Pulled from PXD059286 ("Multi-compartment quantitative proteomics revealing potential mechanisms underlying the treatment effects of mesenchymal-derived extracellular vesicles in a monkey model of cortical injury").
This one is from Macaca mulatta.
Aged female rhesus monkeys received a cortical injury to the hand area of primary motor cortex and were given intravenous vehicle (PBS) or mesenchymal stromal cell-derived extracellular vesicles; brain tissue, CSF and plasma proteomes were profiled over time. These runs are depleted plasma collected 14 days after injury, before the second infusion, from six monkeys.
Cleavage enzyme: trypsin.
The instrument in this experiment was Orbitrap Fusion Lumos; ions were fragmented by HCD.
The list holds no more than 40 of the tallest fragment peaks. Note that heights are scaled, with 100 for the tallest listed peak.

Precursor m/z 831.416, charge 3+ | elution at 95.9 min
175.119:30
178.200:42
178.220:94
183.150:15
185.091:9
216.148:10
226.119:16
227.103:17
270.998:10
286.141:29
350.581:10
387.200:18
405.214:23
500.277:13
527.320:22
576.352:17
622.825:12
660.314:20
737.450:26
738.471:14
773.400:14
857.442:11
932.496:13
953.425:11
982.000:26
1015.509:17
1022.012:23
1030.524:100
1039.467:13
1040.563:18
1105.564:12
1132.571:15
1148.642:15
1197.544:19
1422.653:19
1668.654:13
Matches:
1) LDGFPPGRPSPENLNQIC[Carbamidomethyl]LPDR 0.90
PTMs: carbamidomethylation on C18 | Calculated monoisotopic mass: 2491.2278 Da | Protein match: Extracellular matrix protein 1 (ECM1, A0A5K1UPK1) | Location: 191-212 | Neutral mass: 2491.226 Da | Order taken from the database: L1-D2, P6-L14, N15-Q16, P20-D21
What each peak is: y1 (175.12); b3 (286.14); y3 (387.20); y4 (500.28); y5 (660.31); y6 (773.40); y17^2 (982.00); y8 (1015.51); y18-17^2 (1022.01); y18^2 (1030.52); y20^2 (1132.57)